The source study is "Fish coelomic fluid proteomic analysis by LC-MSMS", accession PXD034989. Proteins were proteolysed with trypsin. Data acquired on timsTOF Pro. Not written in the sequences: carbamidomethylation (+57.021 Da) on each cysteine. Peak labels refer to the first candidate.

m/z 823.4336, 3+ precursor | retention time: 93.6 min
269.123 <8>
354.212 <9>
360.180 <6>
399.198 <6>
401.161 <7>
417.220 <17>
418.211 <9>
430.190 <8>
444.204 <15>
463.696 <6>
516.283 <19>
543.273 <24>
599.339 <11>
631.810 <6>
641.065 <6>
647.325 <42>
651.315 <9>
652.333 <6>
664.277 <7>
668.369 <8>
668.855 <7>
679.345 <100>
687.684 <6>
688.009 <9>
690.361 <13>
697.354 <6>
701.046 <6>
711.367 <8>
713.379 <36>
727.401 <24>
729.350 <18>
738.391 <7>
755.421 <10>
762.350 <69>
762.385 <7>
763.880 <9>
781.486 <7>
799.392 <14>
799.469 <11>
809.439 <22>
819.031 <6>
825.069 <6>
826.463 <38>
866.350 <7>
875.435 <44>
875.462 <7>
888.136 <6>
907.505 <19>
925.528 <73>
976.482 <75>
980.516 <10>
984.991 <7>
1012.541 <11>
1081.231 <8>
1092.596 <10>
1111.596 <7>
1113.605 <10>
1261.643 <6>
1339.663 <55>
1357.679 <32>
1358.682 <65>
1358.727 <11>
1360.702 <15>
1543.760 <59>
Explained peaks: 417.220 [y3]; 516.283 [y4]; 647.325 [y5]; 762.350 [y6]; 875.435 [y7]; 976.482 [y8]; 1357.679 [y12]; 679.345 [y12++]; 1543.760 [y13]; 599.339 [b6]; 713.379 [b7]; 826.463 [b8]; 925.528 [b9]; 1339.663 [y12-H2O]; 809.439 [b8-NH3]; 269.123 [PNG internal]; 430.190 [VTDN internal]; 444.204 [TDNI internal]
Sequence: VALVTDNIVWPNGITLDMVNQR [confident, 99%]
Calculated mass: 2467.2893 Da
Bond coverage: 11 of 21
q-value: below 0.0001
Protein: Low-density lipoprotein receptor-like (ldlrb, A0A8D0DDB6)
Measured neutral mass: 2467.279 Da